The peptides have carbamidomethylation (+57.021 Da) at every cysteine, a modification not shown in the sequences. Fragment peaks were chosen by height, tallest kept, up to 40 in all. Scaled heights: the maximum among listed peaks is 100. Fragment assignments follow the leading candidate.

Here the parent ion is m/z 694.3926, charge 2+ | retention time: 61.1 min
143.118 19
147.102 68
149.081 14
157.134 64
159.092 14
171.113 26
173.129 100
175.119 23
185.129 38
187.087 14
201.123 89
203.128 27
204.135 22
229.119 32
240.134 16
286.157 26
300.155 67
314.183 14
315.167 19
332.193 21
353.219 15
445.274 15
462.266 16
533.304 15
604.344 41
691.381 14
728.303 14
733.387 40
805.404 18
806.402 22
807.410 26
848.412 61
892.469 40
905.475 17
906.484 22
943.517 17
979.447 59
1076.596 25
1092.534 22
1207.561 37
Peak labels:
173.13,a2
201.12,b2
204.14,y2
314.18,y3-H2O
315.17,y3-NH3
332.19,y3
353.22,b4-H2O
445.27,y4
805.40,y8
943.52,b10
Sequence: SLIGLVDSSALQGK 0.85
Calculated monoisotopic mass: 1386.7718 Da | Mass error: -0.9 ppm | Intensity explained: 26% | Backbone bonds with an ion: 5 of 13 | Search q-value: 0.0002 | Protein's organism: Madurella mycetomatis | Precursor neutral mass: 1386.771 Da | Termini: one end was not made by the enzyme | Residues the ladder does not order: S1-L2, I3-V6, D7-A10, G13-K14

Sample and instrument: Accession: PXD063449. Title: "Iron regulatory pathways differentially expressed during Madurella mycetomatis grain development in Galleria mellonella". The biological source of the sample is Madurella mycetomatis. The sample: strain: MM55; material: mycelia; treatment: iron limitation; time: 7 days; medium: iron-deplete yeast nitrogen base with glucose and glutamine, pH 6.5; extract: SDS lysate, FASP tryptic digest. Digestion: trypsin. The peptide ions were fragmented by HCD; the mass spectrometer was Q Exactive.